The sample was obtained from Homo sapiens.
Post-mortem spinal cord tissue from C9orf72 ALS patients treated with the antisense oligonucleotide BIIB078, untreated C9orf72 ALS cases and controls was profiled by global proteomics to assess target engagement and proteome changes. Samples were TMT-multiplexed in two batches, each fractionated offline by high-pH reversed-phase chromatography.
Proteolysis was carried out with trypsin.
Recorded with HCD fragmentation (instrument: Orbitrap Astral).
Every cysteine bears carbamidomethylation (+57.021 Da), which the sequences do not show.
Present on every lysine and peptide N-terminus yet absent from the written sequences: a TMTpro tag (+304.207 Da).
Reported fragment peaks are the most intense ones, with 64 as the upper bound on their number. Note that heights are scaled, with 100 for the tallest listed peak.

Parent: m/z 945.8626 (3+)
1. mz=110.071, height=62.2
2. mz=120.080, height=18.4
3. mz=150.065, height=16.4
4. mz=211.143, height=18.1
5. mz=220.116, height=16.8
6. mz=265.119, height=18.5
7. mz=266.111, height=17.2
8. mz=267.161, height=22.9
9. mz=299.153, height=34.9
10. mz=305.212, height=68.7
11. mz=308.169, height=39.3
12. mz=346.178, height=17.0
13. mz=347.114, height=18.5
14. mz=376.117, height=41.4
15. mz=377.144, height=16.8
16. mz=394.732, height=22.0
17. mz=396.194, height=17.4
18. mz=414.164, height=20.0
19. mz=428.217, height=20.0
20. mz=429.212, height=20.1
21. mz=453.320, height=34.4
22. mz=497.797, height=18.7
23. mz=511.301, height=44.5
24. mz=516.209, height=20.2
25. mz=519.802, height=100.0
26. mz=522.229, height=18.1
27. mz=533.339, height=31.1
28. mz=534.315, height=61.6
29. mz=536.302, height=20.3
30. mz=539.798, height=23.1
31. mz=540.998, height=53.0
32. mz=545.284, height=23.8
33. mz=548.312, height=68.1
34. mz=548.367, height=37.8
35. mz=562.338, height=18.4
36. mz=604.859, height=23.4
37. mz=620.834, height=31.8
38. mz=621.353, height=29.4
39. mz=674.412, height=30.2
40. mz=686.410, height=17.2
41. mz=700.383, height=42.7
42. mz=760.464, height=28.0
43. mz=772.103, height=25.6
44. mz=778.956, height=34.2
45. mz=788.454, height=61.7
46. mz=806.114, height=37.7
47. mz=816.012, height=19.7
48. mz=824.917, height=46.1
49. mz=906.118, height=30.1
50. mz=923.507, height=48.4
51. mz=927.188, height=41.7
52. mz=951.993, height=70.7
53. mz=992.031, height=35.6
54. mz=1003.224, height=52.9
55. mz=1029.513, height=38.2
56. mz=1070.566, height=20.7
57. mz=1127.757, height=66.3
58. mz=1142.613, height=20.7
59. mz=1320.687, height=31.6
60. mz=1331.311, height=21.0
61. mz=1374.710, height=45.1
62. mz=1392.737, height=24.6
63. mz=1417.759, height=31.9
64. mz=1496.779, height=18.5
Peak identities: y11 (1320.687) | b3 +QQL (674.412) | b4 +N (788.454) | b6++ +IH (519.802) | b7++ +G (548.312) | b8++ +L (604.859) | y13-H2O (1496.779) | b7-NH3++ (539.798) | b14-H2O++ (923.507) | a2 (533.339) | a4 (760.464) | int(IHG) (308.169) | int(PPSF) (429.212) | H immonium (110.071) | F immonium (120.080) | cleaved tag (305.212)
Candidate peptides:
1) QQLNIHGLLPPSFNSQEIQVLR - 90%
PTMs: only the fixed ones; Formula: C121[13C]7H208N34[15N]2O36; Calculated mass: 2834.5728 Da; Error: -2.4 ppm; Explained intensity: 32%; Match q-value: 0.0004; Taxon: Homo sapiens; Precursor neutral mass: 2834.566 Da; Residues whose order the peaks leave open: Q1-L3, I5-H6, L9-P11, S12-R22